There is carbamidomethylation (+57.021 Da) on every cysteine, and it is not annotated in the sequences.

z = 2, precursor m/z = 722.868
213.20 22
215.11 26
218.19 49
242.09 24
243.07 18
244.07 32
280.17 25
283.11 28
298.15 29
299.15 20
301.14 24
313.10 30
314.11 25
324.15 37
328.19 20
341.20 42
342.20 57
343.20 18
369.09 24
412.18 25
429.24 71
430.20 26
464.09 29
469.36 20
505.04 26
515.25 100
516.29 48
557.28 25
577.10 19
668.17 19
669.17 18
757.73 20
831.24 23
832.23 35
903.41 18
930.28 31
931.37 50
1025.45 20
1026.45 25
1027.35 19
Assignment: HGFYYYVPSLAK [99%]
Modified residues: none
Formula: C72H97N15O17
Monoisotopic mass: 1443.7187 Da
Backbone bonds with an ion: 6 of 11
Protein: Putative hydrolase YtaP (ytaP, O34973)
Residues the ladder does not order: H1-F3, P8-L10, A11-K12
Labelled peaks:
mz,ion
218.19,y2
313.10,y3-18
324.15,b3-18
342.20,b3
505.04,b4
515.25,y5
668.17,b5
831.24,b6
930.28,b7

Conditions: Organism: Bacillus subtilis subsp. subtilis NCIB 3610 = ATCC 6051 = DSM 10. Sample details: strain: NCIB 3610; material: pellicle biofilm cells; time: 32 h. Proteins were subjected to digestion with trypsin. The fragments were produced by HCD. The fragment scans are low resolution (about ±0.5 m/z).